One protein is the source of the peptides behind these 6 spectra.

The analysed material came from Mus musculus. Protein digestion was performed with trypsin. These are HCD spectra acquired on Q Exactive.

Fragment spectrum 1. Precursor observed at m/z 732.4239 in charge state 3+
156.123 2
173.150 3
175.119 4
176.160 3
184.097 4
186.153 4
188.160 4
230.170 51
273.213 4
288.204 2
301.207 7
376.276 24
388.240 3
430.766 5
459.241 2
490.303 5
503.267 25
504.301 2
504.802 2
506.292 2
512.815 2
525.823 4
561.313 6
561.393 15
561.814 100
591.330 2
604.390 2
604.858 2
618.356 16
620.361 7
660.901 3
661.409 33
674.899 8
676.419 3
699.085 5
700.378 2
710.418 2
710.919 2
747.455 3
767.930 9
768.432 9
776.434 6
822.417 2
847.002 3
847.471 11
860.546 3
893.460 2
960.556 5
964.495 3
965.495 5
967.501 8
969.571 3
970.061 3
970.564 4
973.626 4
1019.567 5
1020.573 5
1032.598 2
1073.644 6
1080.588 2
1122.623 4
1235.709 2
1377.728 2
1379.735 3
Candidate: (tmt)-ASDK(tmt)FDIIADGK(succ)K(tmt) [good]
Assignments:
230.170,intact tag
273.213,a1
301.207,b1
376.276,y1
388.240,b2
430.766,b4^2+
503.267,b3
504.301,b5^2+
504.802,b5^2+ iso1
561.814,b6^2+
604.390,y2
618.356,b7^2+
620.361,internal-DK(tmt)F
661.409,y3
674.899,b8^2+
710.418,b9^2+
710.919,b9^2+ iso1
767.930,b10^2+
768.432,b10^2+ iso1
776.434,y4
847.002,y10^2+
847.471,y5
960.556,y6
1073.644,y7
1122.623,b6
1235.709,b7

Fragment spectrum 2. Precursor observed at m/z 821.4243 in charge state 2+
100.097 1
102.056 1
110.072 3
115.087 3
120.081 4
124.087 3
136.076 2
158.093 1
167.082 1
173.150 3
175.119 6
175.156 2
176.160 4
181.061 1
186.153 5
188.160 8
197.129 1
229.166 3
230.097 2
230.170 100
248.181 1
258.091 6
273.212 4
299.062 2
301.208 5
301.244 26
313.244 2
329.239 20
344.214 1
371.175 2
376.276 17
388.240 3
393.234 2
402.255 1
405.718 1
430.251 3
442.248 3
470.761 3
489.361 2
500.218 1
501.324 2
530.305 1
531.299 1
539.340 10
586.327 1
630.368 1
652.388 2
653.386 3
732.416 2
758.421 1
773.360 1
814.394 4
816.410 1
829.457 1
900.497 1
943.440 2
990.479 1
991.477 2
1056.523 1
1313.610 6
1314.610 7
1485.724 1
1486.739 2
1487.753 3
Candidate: (tmt)-VPC(cam)LEC(cam)N(deam)YK(tmt) [firm]
Assignments:
102.056,immonium E
136.076,immonium Y
230.170,intact tag
301.244,a1
329.239,b1
371.175,internal-PC(cam)L
376.276,y1
500.218,internal-PC(cam)LE
539.340,y2
586.327,b3
814.394,y4
943.440,y5
1056.523,y6
1313.610,y8
1314.610,y8 iso1

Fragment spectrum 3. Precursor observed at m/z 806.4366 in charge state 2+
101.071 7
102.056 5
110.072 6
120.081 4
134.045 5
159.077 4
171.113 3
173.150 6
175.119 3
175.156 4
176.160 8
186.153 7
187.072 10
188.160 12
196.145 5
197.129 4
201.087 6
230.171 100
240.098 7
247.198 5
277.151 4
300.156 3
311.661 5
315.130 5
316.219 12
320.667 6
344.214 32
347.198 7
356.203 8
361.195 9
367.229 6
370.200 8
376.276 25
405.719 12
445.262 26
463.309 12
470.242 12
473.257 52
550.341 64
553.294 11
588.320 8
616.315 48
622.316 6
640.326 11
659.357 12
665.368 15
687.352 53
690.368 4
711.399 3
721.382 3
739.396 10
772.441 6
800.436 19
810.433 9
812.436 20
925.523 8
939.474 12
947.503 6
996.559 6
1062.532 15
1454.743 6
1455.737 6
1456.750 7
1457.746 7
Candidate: (tmt)-NEE(me)AIFDSSK(tmt) [good]
Assignments:
102.056,immonium E
120.081,immonium F
230.171,intact tag
316.219,a1
344.214,b1
376.276,y1
445.262,a2
463.309,y2
473.257,b2
550.341,y3
588.320,a3
616.315,b3
659.357,a4
665.368,y4
687.352,b4
772.441,a5
800.436,b5
812.436,y5
925.523,y6
947.503,b6
996.559,y7
1062.532,b7

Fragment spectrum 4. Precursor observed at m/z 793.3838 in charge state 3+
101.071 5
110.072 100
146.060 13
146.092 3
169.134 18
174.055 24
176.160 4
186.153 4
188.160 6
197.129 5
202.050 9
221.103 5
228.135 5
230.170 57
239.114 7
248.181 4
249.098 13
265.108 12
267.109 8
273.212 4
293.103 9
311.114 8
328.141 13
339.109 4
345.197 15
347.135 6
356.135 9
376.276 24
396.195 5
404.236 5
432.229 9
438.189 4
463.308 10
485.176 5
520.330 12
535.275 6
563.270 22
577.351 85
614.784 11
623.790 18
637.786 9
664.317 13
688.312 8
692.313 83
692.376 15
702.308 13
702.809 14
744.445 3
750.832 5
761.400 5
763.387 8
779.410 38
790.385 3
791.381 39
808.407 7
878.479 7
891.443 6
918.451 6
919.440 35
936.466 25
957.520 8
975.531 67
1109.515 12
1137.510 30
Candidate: (tmt)-DSMEVQW(diox)HEPVSDGGSK(tmt) [good]
Assignments:
101.071,immonium Q
110.072,immonium H
169.134,internal-PV-CO
197.129,internal-PV
228.135,internal-VQ
230.170,intact tag
239.114,internal-HE-CO
249.098,internal-HE-H2O
267.109,internal-HE
328.141,internal-W(diox)H-CO
345.197,b1
347.135,internal-QW(diox)
356.135,internal-W(diox)H
376.276,y1
404.236,a2
432.229,b2
463.308,y2
485.176,internal-W(diox)HE
520.330,y3
535.275,a3
563.270,b3
577.351,y4
637.786,b8^2+
664.317,a4
692.313,b4
692.376,y5
702.308,b9^2+
702.809,b9^2+ iso1
750.832,b10^2+
761.400,y6-H2O
763.387,a5
779.410,y6
791.381,b5
878.479,y7
891.443,a6
919.440,b6
957.520,y8-H2O
975.531,y8
1109.515,a7
1137.510,b7

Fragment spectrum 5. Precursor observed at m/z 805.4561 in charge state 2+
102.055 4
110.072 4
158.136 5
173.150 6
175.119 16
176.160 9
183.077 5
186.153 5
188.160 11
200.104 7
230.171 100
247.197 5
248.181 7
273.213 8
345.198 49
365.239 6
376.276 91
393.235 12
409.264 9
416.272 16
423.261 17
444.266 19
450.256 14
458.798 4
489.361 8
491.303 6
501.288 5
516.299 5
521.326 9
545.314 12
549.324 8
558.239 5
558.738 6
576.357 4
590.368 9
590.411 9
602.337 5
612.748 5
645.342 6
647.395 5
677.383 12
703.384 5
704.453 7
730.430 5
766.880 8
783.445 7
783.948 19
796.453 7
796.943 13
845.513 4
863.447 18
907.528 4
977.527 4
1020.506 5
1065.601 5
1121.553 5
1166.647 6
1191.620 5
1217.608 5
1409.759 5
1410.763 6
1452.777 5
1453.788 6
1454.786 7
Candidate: (tmt)-N(deam)VTGTTSETIK(tmt) [firm]
Assignments:
102.055,immonium E
230.171,intact tag
345.198,b1
376.276,y1
416.272,a2
444.266,b2
489.361,y2
545.314,b3
590.411,y3
602.337,b4
703.384,b5
796.453,precursor-H2O^2+
796.943,precursor-NH3^2+
907.528,y6
1020.506,b8
1065.601,y8
1121.553,b9
1166.647,y9
1217.608,b10-NH3

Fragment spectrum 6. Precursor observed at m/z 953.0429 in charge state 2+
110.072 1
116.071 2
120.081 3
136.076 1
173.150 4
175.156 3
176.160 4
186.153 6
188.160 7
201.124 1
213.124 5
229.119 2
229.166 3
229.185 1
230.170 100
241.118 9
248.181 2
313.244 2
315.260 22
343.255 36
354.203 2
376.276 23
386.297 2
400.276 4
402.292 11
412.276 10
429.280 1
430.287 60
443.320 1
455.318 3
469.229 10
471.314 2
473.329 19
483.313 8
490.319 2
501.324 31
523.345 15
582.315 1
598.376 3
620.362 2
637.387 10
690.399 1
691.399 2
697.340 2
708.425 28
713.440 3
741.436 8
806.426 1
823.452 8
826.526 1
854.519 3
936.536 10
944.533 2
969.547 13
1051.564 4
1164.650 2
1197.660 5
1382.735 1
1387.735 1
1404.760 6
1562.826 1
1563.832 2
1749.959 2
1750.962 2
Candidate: (tmt)-LSAPE(me)LDIDANFK(tmt) [good]
Assignments:
120.081,immonium F
201.124,internal-LD-CO
213.124,internal-PE(me)-CO
229.119,internal-LD
230.170,intact tag
241.118,internal-PE(me)
315.260,a1
343.255,b1
354.203,internal-PE(me)L
376.276,y1
402.292,a2
412.276,b2-H2O
430.287,b2
469.229,internal-PE(me)LD
473.329,a3
483.313,b3-H2O
501.324,b3
523.345,y2
582.315,internal-PE(me)LDI
598.376,b4
620.362,y3-NH3
637.387,y3
691.399,y4-NH3
697.340,internal-PE(me)LDID
708.425,y4
713.440,a5
741.436,b5
806.426,y5-NH3
823.452,y5
826.526,a6
854.519,b6
936.536,y6
944.533,precursor-NH3^2+
969.547,b7
1051.564,y7
1164.650,y8
1197.660,b9
1382.735,b11
1387.735,y10-NH3
1404.760,y10
1562.826,y12
1563.832,y12 iso1

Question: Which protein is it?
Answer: Titin (Ttn, A2ASS6).